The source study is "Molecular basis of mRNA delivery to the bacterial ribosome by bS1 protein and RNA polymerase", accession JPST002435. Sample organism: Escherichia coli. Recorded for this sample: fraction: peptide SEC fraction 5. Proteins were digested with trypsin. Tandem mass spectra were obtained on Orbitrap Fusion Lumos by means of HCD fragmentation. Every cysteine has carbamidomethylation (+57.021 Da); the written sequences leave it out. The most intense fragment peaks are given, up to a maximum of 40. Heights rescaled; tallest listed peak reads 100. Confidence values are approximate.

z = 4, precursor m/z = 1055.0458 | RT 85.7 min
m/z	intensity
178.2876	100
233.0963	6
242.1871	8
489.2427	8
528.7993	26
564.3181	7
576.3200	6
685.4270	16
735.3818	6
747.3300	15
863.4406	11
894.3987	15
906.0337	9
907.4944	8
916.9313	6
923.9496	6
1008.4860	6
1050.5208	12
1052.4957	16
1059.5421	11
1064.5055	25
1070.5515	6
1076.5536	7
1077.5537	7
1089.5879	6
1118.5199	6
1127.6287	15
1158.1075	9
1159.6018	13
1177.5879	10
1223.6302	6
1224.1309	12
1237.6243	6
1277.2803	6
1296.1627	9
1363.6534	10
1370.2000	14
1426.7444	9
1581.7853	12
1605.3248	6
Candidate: FGVEVIAETNVPLDPNVHQAIAMVESDDVAPGNVLGIMQK (60%)
Measured neutral mass: 4216.154 Da
Fragment matches: 528.7993 (y10++) | 1127.6287 (y11) | 1159.6018 (b11) | 1224.1309 (b23++ isotope) | 1158.1075 (b22++) | 564.3181 (y11++) | 1223.6302 (b23++) | 576.3200 (y5) | 1070.5515 (y21-H2O++)